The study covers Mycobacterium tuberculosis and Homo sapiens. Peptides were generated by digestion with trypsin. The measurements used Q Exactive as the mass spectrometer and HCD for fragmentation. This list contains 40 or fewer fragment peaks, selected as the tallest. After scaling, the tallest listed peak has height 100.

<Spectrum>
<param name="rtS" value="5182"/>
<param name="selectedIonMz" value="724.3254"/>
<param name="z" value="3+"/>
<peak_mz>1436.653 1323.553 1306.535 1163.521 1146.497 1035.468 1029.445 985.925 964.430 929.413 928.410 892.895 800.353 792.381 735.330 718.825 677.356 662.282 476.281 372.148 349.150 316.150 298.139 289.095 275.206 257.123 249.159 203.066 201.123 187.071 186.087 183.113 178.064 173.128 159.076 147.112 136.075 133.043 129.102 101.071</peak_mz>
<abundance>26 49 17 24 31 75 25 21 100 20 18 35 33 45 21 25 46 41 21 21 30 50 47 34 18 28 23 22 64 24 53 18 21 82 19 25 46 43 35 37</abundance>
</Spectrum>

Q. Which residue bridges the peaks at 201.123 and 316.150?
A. That is a gap of 115.027, so it matches aspartate (D) (residue mass 115.027).

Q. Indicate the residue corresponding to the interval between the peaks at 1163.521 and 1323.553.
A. Peak-to-peak difference 160.032; matches cysteine (C) with carbamidomethylation, residue mass 160.031.

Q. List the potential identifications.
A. LSDAGQYLC[+57.0215]QAGDDSNSNKK (high, 99%)

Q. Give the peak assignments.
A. 101.07 imm(Q), 129.10 y1-H2O, 133.04 imm(C(cam)), 136.08 imm(Y), 147.11 y1, 159.08 int. DA-CO, 173.13 a2, 183.11 b2-H2O, 186.09 int. GQ, 187.07 int. DA, 201.12 b2, 203.07 int. SD, 257.12 int. AGQ, 275.21 y2, 289.10 int. C[+57.0215]Q, 298.14 b3-H2O, 316.15 b3, 349.15 int. GQY, 372.15 int. DAGQ, 476.28 y4, 662.28 y12++, 677.36 y6, 718.83 y13++, 735.33 b7, 792.38 y7, 800.35 y14++, 892.90 y16++, 928.41 y17++, 964.43 y9, 985.93 y18++, 1029.45 y19++, 1035.47 y10, 1146.50 y11-NH3, 1163.52 y11, 1306.54 y12-NH3, 1323.55 y12

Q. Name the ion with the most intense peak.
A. That's y9 at m/z 964.430, in other words the last 9 residues (GDDSNSNKK), charge 1+.